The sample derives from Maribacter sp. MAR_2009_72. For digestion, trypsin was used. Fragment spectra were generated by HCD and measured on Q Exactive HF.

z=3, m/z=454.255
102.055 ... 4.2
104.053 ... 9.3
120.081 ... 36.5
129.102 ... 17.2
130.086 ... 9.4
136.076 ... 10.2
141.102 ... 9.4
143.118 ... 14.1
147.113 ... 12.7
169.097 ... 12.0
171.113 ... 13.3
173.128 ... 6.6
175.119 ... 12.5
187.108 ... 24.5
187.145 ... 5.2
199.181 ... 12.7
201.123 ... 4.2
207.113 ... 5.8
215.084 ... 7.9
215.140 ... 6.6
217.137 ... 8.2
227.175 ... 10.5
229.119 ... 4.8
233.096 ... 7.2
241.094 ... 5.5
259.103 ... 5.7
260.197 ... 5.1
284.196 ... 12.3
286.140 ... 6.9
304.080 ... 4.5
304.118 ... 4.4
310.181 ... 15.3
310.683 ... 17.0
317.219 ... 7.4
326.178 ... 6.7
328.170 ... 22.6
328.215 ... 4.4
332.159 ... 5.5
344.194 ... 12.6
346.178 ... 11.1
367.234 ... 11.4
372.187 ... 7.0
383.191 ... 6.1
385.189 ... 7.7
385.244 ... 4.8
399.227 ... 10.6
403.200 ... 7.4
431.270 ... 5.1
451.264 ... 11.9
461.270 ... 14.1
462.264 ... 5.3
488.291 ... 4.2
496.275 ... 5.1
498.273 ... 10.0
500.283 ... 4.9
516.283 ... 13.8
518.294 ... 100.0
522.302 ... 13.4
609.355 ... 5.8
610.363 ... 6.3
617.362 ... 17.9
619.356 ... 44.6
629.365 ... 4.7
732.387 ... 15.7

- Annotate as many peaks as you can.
  - 147.113: y1 +K
- 260.197: y2 +I
- 317.219: y3 +G
- 461.270: y5 +GS
- 518.294: y6 +G
- 617.362: y7 +V
- 732.387: y8 +D
- 233.096: b2 +MT
- 346.178: b3 +L
- 516.283: b5 +LG
- 629.365: b6 +I
- 129.102: y1-H2O
- 130.086: y1-NH3
- 500.283: y6-H2O
- 215.084: b2-H2O
- 328.170: b3-H2O
- 498.273: b5-H2O
- 488.291: a5
- 259.103: int GGSG
- 284.196: int LLG
- 286.140: int GID
- 385.244: int TLLG
- 399.227: int LGID
- 104.053: imm. M

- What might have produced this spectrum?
  MTLLGIDVGGSGIK
Estimated probability: 99%

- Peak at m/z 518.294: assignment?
  The identity of the m/z 518.294 peak is y6: the last 6 residues (GGSGIK), charge 1+.